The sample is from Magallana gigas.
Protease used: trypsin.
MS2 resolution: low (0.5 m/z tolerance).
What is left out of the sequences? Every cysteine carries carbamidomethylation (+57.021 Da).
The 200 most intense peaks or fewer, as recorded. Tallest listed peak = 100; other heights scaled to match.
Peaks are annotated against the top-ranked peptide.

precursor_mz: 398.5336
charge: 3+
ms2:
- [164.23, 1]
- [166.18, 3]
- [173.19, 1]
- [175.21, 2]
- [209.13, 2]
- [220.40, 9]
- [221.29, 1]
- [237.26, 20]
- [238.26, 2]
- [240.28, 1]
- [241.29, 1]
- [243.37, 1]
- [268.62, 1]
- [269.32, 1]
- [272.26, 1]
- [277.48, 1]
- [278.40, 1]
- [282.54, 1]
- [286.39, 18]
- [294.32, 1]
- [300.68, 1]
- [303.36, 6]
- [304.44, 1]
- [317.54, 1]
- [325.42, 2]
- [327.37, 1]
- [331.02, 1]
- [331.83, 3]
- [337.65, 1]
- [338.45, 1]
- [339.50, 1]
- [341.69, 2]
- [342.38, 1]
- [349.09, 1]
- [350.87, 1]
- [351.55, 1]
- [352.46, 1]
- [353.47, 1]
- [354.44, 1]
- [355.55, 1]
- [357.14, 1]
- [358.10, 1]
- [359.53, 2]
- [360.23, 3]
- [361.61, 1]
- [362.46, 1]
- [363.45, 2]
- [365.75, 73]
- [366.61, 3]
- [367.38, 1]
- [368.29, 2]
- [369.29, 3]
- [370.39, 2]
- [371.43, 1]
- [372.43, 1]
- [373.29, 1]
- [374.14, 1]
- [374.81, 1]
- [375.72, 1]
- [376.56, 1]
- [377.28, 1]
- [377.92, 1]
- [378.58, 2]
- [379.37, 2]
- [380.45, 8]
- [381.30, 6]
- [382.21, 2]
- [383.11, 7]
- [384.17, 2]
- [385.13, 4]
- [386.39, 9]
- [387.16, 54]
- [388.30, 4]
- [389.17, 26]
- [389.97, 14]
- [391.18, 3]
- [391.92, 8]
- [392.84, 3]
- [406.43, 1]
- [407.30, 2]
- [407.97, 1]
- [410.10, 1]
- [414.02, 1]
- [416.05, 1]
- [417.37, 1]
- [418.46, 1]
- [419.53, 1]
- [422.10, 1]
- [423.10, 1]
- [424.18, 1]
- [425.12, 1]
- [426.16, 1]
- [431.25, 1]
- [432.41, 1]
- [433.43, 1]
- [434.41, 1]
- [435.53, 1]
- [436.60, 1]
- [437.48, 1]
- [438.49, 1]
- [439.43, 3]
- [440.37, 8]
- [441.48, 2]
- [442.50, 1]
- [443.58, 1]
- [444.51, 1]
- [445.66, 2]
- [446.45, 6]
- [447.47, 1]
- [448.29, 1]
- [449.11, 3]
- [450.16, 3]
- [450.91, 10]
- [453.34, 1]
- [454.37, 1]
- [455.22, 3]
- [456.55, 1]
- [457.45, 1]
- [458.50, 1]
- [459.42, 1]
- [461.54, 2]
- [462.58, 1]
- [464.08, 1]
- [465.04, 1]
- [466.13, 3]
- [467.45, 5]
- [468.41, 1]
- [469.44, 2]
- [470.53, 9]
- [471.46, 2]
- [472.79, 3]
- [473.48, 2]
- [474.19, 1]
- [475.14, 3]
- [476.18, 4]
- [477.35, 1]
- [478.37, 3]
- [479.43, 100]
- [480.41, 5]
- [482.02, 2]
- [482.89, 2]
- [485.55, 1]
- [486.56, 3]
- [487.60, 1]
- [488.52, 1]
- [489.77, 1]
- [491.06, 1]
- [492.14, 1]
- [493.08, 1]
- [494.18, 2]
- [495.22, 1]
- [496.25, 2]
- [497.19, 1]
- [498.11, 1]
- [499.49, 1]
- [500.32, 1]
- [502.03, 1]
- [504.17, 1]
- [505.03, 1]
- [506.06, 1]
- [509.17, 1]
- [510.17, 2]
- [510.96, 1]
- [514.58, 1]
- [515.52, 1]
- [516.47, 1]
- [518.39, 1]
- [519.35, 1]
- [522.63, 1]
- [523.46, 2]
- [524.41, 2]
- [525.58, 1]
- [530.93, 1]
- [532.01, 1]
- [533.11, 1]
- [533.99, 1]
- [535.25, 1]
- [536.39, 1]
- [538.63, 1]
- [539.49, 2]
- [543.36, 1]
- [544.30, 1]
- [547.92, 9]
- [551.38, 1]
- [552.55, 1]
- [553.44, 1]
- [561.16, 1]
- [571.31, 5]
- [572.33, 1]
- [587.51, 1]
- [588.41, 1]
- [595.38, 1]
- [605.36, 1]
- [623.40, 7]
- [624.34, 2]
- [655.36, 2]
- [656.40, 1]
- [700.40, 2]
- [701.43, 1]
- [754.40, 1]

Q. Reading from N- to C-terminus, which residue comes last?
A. Arginine, symbol R.

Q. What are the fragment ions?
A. 479.43 (y8++), 365.75 (y9+++), 237.26 (b2), 286.39 (y4++), 450.91 (y7++), 470.53 (y8-H2O++), 547.92 (y9++), 440.37 (y3), 623.40 (b6), 571.31 (y4), 407.30 (y6++), 700.40 (y5), 441.48 (y3 13C), 624.34 (b6 13C), 572.33 (y4 13C), 701.43 (y5 13C)

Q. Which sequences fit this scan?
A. {"VHGSIEMHQR": 0.99}

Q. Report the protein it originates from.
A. Extracellular superoxide dismutase [Cu-Zn] (CGI_10026148, K1QLW5), residues 65 to 74 (shared; other genes: 11).

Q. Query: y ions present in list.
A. y3, y4, y5, y6, y7, y8 and y9.

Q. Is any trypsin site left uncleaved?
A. It has none.

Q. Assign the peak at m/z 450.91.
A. The m/z 450.91 peak is y7++, meaning the last 7 residues (SIEMHQR), charge 2+.